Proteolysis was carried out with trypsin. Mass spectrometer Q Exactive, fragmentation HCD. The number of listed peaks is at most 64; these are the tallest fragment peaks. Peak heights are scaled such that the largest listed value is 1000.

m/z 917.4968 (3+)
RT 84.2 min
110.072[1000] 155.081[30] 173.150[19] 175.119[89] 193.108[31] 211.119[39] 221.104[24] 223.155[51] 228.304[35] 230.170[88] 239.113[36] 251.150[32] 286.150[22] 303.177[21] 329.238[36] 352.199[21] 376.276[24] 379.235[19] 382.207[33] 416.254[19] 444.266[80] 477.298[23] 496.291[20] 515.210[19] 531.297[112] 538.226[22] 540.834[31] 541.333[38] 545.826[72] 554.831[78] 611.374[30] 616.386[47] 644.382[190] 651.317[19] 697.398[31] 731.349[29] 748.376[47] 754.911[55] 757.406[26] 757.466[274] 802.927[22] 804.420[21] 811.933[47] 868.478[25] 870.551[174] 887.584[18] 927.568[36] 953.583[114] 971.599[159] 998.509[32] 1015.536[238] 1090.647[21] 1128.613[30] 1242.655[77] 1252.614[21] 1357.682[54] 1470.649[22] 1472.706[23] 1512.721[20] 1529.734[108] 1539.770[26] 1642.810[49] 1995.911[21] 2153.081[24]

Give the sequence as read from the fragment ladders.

Precursor at m/z 917.4968 and 3+, hence neutral mass 2749.469 Da.

The y series is read from the C-terminus and starts from water plus a proton (19.018):
y1 175.119: +156.101 = R
y2 303.177: +128.058 = Q
y(n) 748.376: +445.199 = an open gap
y(n) 1015.536: +267.160 = an open gap
y(n) 1128.613: +113.077 = L/I
y(n) 1242.655: +114.042 = N
y(n) 1357.682: +115.027 = D
y(n) 1472.706: +115.024 = D
y(n) 1529.734: +57.028 = G
y(n) 1642.810: +113.076 = L/I
Beyond the last y ion, up to the whole peptide (MH+): 1107.67 = an open gap

Here is the b series, read from the N-terminus and starting from a proton (1.007):
b1 329.238: +328.231 = V with the terminal +229.16
b2 444.266: +115.028 = D
b3 531.297: +87.031 = S
b4 644.382: +113.085 = L/I
b5 757.466: +113.084 = L/I
b6 870.551: +113.085 = L/I
b7 971.599: +101.048 = T

Given the precursor mass, the b ion at 971.599 and the y ion at 1642.810 break bonds that are 137.07 apart: H

Putting the steps together: (+229.16)-VDSLLLTHLGDDNL[gap 267.160][gap 445.199]QR. This is not a full sequence. I and L are not distinguished.

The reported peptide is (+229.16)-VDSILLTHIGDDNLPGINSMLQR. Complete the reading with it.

267.160: PGI, 267.158 by calculation
445.199: NSML, 445.200 by calculation
Total: 2749.464 Da calculated, 2749.469 Da from the precursor.

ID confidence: confident, 99%
Annotation:
- 110.072: imm(H)
- 155.081: internal PG
- 175.119: y1
- 211.119: internal TH-CO
- 221.104: internal TH-H2O
- 223.155: internal HI-CO
- 230.170: whole tag
- 239.113: internal TH
- 251.150: internal HI
- 286.150: y2-NH3
- 303.177: y2
- 329.238: b1
- 352.199: internal LTH
- 382.207: internal NLPG
- 444.266: b2
- 531.297: b3
- 545.826: b8-H2O(2+)
- 554.831: b8(2+)
- 611.374: b9(2+)
- 616.386: a4
- 644.382: b4
- 697.398: b11(2+)
- 731.349: y6-NH3
- 748.376: y6
- 754.911: b12(2+)
- 757.466: b5
- 802.927: b13-H2O(2+)
- 811.933: b13(2+)
- 868.478: b14(2+)
- 870.551: b6
- 953.583: b7-H2O
- 971.599: b7
- 998.509: y9-NH3
- 1015.536: y9
- 1090.647: b8-H2O
- 1128.613: y10
- 1242.655: y11
- 1357.682: y12
- 1472.706: y13
- 1512.721: y14-NH3
- 1529.734: y14
- 1642.810: y15